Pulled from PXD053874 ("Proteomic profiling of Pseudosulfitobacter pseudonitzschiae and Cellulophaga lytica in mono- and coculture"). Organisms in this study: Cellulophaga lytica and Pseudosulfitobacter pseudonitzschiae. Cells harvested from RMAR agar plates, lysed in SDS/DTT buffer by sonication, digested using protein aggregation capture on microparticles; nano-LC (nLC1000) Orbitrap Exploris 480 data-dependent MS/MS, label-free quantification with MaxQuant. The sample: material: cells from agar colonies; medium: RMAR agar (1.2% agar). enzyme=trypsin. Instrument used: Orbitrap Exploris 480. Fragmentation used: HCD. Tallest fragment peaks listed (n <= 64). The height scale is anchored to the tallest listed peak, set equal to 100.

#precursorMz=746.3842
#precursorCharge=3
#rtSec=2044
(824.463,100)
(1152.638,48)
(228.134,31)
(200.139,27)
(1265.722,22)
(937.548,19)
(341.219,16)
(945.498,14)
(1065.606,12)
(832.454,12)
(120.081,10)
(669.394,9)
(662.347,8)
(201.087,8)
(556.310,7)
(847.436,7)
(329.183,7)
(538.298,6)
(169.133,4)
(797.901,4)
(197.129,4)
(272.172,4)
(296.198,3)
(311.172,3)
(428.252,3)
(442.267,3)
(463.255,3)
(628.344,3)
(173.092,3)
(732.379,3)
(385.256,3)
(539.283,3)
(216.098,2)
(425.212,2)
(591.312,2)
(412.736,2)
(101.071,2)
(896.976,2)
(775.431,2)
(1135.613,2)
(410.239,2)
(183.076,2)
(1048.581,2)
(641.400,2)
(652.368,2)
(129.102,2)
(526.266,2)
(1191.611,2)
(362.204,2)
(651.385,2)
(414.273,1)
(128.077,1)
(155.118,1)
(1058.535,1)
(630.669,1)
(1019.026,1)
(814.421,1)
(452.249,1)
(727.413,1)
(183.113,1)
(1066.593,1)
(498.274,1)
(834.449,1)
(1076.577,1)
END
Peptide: EAFPVVMSGKDMIGIAQTGTGK
How sure: almost certain
Mods: none
Molecular formula: C97H161N25O31S2
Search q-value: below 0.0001
Protein match: DEAD/DEAH box helicase domain protein (Celly_2813, F0RBI0)
Location: 31-52
Protein's organism: Cellulophaga lytica
Precursor neutral mass: 2236.131 Da
Stretches of unproven order: E1-A2, S8-K10, M12-I13, G19-K22
Explained peaks: 945.498 is y19 2+ | 832.454 is y9 | 120.081 is immonium F | 662.347 is y7 | 201.087 is b2 | 847.436 is y17 2+ | 797.901 is y16 2+ | 463.255 is y5 | 173.092 is a2 | 732.379 is y15 2+ | 591.312 is y6 | 101.071 is immonium Q | 896.976 is y18 2+ | 775.431 is y8 | 183.076 is b2-H2O | 129.102 is y1-H2O | 526.266 is b5-H2O | 1191.611 is y12 | 362.204 is y4 | 630.669 is y19 3+ | 1019.026 is y20 2+ | 1076.577 is y11
Looks chimeric with: NIISQIPVNELPR (2+, m/z 746.93): 228.134 is b2 | 272.172 is y2 | 341.219 is b3 | 385.256 is y3 | 428.252 is b4 | 556.310 is b5 | 628.344 is y5 | 669.394 is b6 | 727.413 is y6 | 824.463 is y7 | 937.548 is y8 | 1065.606 is y9 | 1152.638 is y10 | 1265.722 is y11